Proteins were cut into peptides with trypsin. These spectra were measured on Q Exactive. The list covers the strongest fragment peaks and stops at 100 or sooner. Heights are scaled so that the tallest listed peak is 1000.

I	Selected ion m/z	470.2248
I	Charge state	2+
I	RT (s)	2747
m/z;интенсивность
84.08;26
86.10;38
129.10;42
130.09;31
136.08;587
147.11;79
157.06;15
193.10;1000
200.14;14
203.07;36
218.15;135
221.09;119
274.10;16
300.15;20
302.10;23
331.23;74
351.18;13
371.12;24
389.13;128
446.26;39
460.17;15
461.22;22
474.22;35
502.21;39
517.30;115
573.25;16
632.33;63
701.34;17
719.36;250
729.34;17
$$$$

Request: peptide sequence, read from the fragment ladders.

The neutral mass of the precursor (m/z 470.2248, 2+) is 938.435 Da.

Series: y; read from: C-terminus; start: water plus a proton (19.018):
y1 147.11: +128.09 = K
y2 218.15: +71.04 = A
y3 331.23: +113.08 = L/I
y4 446.26: +115.03 = D
y5 517.30: +71.04 = A
y6 632.33: +115.03 = D
y7 719.36: +87.03 = S
From the last y ion to the whole peptide (MH+): 220.08 = a gap that fits G + Y (order open)

Combined: [220.08]SDADLAK. These steps give only the mass of each gap. L = Leu or Ile.

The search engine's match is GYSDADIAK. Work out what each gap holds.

220.08: GY, 220.085 by calculation
The whole peptide comes to 938.435 Da, against 938.435 measured.

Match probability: 0.99
Matched peaks:
84.08,Imm-K-NH3
86.10,Imm-L/I
129.10,y1-H2O
130.09,y1-NH3
136.08,Imm-Y
147.11,y1
193.10,a2
200.14,y2-H2O
203.07,int. SD
218.15,y2
221.09,b2
274.10,int. SDA
300.15,int. ADI
302.10,int. DAD
331.23,y3
351.18,y7-H2O++
389.13,int. SDAD
446.26,y4
461.22,prec-H2O++
517.30,y5
632.33,y6
701.34,y7-H2O
719.36,y7